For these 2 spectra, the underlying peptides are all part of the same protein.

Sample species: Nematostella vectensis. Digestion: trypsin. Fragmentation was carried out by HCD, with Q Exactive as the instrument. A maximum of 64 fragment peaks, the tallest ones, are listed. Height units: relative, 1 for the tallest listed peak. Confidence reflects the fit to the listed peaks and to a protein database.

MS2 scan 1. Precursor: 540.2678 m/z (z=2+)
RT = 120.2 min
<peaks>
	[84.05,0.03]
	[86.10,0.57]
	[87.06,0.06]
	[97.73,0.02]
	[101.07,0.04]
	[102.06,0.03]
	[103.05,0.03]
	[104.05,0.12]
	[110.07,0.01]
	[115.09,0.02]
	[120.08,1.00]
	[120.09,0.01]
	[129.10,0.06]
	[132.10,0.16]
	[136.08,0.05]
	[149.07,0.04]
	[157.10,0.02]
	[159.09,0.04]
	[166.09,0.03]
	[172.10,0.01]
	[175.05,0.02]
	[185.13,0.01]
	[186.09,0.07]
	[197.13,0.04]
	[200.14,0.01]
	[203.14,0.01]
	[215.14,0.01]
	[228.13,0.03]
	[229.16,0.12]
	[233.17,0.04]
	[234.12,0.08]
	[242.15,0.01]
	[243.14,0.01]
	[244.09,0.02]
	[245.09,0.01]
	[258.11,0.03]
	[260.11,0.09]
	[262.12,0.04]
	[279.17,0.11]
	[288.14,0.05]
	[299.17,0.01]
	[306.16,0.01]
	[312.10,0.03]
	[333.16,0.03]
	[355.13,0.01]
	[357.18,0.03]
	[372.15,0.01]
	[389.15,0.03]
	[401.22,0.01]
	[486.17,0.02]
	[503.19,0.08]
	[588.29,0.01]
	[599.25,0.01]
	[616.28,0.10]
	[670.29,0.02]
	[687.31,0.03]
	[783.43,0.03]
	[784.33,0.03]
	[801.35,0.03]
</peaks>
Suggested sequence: MQENIANFL [high]
Fragment ions: 132.10 (y1) | 279.17 (y2) | 260.11 (b2) | 389.15 (b3) | 503.19 (b4) | 616.28 (b5) | 687.31 (b6) | 801.35 (b7) | 486.17 (b4-NH3) | 599.25 (b5-NH3) | 670.29 (b6-NH3) | 784.33 (b7-NH3) | 588.29 (a5) | 185.13 (int IA) | 186.09 (int AN) | 200.14 (int NI-CO) | 228.13 (int NI) | 234.12 (int NF-CO) | 244.09 (int EN) | 258.11 (int QE) | 262.12 (int NF) | 299.17 (int NIA) | 333.16 (int ANF) | 357.18 (int ENI) | 372.15 (int QEN) | 84.05 (imm E-H2O) | 86.10 (imm L/I) | 87.06 (imm N) | 101.07 (imm Q) | 102.06 (imm E) | 104.05 (imm M) | 120.08 (imm F)

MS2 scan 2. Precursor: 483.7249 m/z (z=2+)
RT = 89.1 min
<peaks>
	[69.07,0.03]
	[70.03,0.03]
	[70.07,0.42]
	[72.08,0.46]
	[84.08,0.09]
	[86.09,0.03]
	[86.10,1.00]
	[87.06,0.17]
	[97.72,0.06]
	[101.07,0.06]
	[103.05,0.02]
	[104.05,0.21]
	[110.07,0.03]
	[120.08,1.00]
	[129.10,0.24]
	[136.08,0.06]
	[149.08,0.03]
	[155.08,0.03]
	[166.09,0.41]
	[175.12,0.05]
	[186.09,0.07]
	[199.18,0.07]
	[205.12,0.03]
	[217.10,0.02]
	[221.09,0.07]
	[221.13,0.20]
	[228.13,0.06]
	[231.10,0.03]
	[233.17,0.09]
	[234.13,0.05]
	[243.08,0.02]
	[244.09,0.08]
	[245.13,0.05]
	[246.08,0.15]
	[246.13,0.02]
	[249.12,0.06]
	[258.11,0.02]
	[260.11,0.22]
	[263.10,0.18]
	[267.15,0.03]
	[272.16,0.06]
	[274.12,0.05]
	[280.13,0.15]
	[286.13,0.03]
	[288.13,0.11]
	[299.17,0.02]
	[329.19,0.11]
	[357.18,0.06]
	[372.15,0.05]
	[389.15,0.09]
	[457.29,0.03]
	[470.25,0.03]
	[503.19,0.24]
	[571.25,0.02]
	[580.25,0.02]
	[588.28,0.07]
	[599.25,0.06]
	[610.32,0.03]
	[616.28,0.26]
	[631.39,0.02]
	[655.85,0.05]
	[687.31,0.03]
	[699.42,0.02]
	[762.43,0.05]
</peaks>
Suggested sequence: MQENIANF [high]
Fragment ions: 166.09 (y1) | 280.13 (y2) | 260.11 (b2) | 389.15 (b3) | 503.19 (b4) | 616.28 (b5) | 687.31 (b6) | 263.10 (y2-NH3) | 243.08 (b2-NH3) | 599.25 (b5-NH3) | 588.28 (a5) | 186.09 (int AN) | 228.13 (int NI) | 244.09 (int EN) | 258.11 (int QE) | 299.17 (int NIA) | 357.18 (int ENI) | 372.15 (int QEN) | 86.10 (imm L/I) | 87.06 (imm N) | 101.07 (imm Q) | 104.05 (imm M) | 120.08 (imm F)

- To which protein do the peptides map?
  Uncharacterized protein (NEMVEDRAFT_v1g200105, A7RPE6).

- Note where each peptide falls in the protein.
  MQENIANF (1181-1188), MQENIANFL (1181-1189).

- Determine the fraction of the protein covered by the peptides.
  In residues: 9 of 1263, or 1%.